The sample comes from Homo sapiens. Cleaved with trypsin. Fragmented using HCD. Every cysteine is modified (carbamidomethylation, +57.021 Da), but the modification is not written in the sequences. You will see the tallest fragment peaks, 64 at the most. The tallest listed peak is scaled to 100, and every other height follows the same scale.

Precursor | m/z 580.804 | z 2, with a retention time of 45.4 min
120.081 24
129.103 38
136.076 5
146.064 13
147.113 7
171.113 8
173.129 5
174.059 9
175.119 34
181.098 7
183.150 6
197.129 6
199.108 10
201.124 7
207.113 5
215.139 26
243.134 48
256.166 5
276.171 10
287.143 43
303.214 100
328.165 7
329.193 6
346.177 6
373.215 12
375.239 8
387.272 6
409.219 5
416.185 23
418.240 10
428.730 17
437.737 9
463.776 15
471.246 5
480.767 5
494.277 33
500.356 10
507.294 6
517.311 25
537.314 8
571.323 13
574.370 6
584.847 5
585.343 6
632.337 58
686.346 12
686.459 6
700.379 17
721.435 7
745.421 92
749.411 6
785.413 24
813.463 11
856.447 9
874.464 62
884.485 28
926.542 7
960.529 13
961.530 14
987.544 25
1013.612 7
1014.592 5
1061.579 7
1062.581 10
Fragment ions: 146.064 = a1+ | 174.059 = b1+ | 175.119 = y1+ | 215.139 = internal LE-CO | 243.134 = internal LE | 287.143 = b2+ | 303.214 = y2+ | 373.215 = y6++ | 416.185 = b3+ | 418.240 = y3+ | 428.730 = y7-H2O++ | 437.737 = y7++ | 471.246 = internal LELD | 494.277 = y8++ | 517.311 = y4+ | 632.337 = y5+ | 745.421 = y6+ | 856.447 = y7-H2O+ | 874.464 = y7+ | 987.544 = y8+
Best hit: [Acetyl]-MLELDVDKR - near certain, 99%
Formula: C49H85N13O17S | Monoisotopic mass: 1159.5907 Da | Neutral mass: 1159.593 Da | Order not shown by the fragments: none